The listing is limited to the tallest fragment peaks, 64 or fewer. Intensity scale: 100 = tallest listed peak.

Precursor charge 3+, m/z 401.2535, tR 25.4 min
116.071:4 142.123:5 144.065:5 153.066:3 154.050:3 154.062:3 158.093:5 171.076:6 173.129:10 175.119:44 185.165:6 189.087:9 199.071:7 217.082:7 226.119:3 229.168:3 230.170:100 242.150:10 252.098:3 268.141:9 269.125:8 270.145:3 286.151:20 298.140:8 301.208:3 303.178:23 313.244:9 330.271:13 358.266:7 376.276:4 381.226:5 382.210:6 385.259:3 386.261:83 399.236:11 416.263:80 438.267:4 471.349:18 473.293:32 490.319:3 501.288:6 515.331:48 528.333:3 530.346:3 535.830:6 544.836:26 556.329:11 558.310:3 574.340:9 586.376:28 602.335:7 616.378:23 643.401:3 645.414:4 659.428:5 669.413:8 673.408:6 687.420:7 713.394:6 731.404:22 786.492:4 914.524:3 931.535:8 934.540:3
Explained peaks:
m/z 158.093: y1-NH3
m/z 175.119: y1
m/z 189.087: int DT-CO
m/z 199.071: int DT-H2O
m/z 217.082: int DT
m/z 230.170: intact tag
m/z 242.150: int LQ
m/z 286.151: y2-NH3
m/z 303.178: y2
m/z 399.236: y3-NH3
m/z 416.263: y3
m/z 471.349: b2
m/z 473.293: int K[TMT6plex]D
m/z 515.331: y4
m/z 535.830: y7-H2O^2+
m/z 544.836: y7^2+
m/z 556.329: int K[TMT6plex]DT-H2O
m/z 574.340: int K[TMT6plex]DT
m/z 586.376: b3
m/z 616.378: y5
m/z 659.428: a4
m/z 669.413: b4-H2O
m/z 673.408: int K[TMT6plex]DTV
m/z 687.420: b4
m/z 713.394: y6-H2O
m/z 731.404: y6
m/z 786.492: b5
Shortlist:
* IK[TMT6plex]DTVLQR (0.99)
Mods: a TMT 6/10/11-plex tag on K2
Precursor mass error: -0.5 ppm
Protein's organism: Homo sapiens
Observed mass: 1200.739 Da

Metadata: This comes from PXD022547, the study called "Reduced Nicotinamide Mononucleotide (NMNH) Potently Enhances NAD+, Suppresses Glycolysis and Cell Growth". The biological material was derived from Homo sapiens. Recorded for this sample: material: cultured cells. Digestion was done with trypsin. Data were collected with HCD fragmentation on Orbitrap Fusion Lumos.